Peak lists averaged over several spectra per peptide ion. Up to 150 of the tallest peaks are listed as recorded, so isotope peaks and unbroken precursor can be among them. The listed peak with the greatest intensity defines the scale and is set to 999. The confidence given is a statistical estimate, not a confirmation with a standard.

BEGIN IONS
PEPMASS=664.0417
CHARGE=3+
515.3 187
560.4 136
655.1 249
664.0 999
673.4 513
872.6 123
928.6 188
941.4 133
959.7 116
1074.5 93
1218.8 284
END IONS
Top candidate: VFEALLVGSDSLTDLAVLK (90%)
PTMs: none
Elemental formula: C91H152N20O29
Bond coverage: 6 of 18
Protein match: Serine endoprotease DegS (degS, P0AEE3)
Organism: Escherichia coli
Residues the ladder does not order: V1-L5, G8-S9, L12-K19
Fragment assignments: 560.4 (b5) | 673.4 (b6) | 872.6 (y8) | 959.7 (y9) | 1074.5 (y10) | 1218.8 (y12)

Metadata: Taxon: Escherichia coli. For these spectra the fragmentation method was HCD. Low-resolution MS/MS; allow 0.5 m/z on fragment masses.